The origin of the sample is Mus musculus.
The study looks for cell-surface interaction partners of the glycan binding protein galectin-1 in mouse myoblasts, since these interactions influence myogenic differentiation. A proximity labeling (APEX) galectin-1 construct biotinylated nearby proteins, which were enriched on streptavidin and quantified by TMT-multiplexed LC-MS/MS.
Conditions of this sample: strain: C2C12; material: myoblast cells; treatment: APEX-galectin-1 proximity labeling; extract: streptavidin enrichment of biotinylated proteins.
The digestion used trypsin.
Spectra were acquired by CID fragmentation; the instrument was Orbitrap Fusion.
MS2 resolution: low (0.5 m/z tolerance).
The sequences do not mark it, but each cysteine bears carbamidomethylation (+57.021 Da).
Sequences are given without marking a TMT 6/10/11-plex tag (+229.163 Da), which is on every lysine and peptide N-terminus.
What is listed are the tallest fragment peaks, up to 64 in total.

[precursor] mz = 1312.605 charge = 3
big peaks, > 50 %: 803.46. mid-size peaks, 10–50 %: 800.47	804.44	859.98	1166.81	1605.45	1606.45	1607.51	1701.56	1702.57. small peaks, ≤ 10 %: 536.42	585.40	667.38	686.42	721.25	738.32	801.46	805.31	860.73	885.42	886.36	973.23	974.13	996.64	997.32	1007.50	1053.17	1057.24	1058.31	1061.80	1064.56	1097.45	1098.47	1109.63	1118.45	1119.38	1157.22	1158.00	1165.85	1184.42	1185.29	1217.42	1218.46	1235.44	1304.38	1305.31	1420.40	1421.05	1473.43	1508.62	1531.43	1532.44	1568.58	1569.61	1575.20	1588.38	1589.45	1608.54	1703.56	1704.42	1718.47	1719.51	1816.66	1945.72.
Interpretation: ELITNPAESCEDINECLLPGFSCGDFAMCK 99%
Calculated mass: 3934.7962 Da | Explained intensity: 56% | Cleavages seen: 15 of 29 | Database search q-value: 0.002 | Source protein: Adhesion G protein-coupled receptor E5 (Adgre5, Q9Z0M6) | Position in protein: 58-87
Explained peaks: 667.38 (y3), 738.32 (y4), 885.42 (y5), 1217.42 (y8), 1304.38 (y9), 1508.62 (y11), 1605.45 (y12), 803.46 (y12++), 859.98 (y13++), 996.64 (y15++), 1568.58 (y25++), 585.40 (b3), 686.42 (b4), 800.47 (b5), 1097.45 (b8), 1184.42 (b9), 1473.43 (b11), 721.25 (y4-NH3), 1701.56 (b13 or y13-NH3), 801.46 (b5 iso1), 886.36 (y5 iso1), 1098.47 (b8 iso1), 1218.46 (y8 iso1), 1305.31 (y9 iso1), 1606.45 (y12 iso1)